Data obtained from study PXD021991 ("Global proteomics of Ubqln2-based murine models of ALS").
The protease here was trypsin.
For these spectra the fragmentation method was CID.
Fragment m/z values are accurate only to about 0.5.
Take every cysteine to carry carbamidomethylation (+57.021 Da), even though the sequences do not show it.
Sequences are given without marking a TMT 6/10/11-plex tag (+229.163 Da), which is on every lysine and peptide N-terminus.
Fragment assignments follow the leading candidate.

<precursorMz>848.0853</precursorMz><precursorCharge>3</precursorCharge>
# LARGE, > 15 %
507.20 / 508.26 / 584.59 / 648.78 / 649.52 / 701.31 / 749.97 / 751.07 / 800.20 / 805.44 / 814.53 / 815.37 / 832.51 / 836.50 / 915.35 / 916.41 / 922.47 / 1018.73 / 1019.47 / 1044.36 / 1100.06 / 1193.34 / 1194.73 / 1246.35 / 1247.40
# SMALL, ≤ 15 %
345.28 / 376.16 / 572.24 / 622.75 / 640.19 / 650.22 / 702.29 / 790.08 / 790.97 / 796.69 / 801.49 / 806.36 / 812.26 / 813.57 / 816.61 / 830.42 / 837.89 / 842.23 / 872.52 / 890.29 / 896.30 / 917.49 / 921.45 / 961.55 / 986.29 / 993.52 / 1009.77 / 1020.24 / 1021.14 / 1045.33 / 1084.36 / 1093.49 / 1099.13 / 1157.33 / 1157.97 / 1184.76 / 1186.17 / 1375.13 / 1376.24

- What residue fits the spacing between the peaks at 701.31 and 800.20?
  A residue mass of 99.07, that of valine (V), matches the observed gap of 98.89.

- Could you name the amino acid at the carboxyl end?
  Lysine [K].

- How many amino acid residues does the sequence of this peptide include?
  Number of residues: 18.

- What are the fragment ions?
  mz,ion
376.16,y(1)
507.20,y(2)
508.26,y(2) M+1
572.24,b(4)
648.78,y(8)(2+)
701.31,b(5)
702.29,b(5) M+1
749.97,y(10)(2+)
800.20,b(6)
805.44,y(11)-18(2+)
814.53,y(11)(2+)
842.23,p-18(3+)
890.29,y(5)-17
896.30,b(14)(2+)
915.35,b(7)
916.41,b(7) M+1
921.45,y(13)(2+)
986.29,y(14)(2+)
1018.73,b(16)(2+)
1044.36,b(8)
1045.33,b(8) M+1
1084.36,b(17)(2+)
1246.35,b(10)
1247.40,b(10) M+1

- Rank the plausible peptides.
  DGGIEVDESDEFIREDMK
Reliability: very high, 99%

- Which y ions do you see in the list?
  y1, y2, y8, y10, y11, y13 and y14.

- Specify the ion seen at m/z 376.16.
  m/z 376.16 corresponds to y(1), i.e. the last residue (K), charge 1+.

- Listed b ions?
  b4, b5, b6, b7, b8, b10, b14, b16 and b17.

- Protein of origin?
  Stromal interaction molecule 2 (Stim2, P83093, Mus musculus), residues 84 to 101.